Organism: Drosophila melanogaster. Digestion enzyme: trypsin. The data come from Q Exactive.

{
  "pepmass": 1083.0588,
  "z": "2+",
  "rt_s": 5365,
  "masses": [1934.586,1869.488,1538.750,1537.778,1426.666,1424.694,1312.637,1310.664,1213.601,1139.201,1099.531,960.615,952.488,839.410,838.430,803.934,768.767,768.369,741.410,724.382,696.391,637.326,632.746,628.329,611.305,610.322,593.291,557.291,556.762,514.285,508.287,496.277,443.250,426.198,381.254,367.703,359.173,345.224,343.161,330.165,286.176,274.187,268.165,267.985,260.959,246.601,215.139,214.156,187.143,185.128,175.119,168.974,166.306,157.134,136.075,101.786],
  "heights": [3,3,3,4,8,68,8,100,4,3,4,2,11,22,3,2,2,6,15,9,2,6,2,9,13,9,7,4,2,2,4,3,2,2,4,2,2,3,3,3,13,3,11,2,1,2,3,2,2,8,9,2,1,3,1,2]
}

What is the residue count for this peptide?
Length: 19 residues.

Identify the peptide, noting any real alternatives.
{"ALTLDNINPNFIAMEYAVR": "99%"}

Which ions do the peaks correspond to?
y1 at 175.119, y2 at 274.187, y3 at 345.224, y4 at 508.287, y5 at 637.326, y6 at 768.369, y7 at 839.410, y8 at 952.488, y11 at 1310.664, y12 at 1424.694, y13 at 1537.778, b2 at 185.128, b3 at 286.176, b5 at 514.285, b6 at 628.329, b7 at 741.410, b3-H2O at 268.165, b4-H2O at 381.254, b5-H2O at 496.277, b6-H2O at 610.322, b6-NH3 at 611.305, b7-NH3 at 724.382, b8-NH3 at 838.430, a2 at 157.134, internal-LT-CO at 187.143, internal-LT at 215.139, internal-TLD at 330.165, internal-LDN at 343.161, internal-PNF at 359.173, internal-LTLD at 443.250, imm Y at 136.075

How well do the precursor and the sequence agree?
Taking 1083.0566 as the calculated m/z, the error equals +2.0 ppm.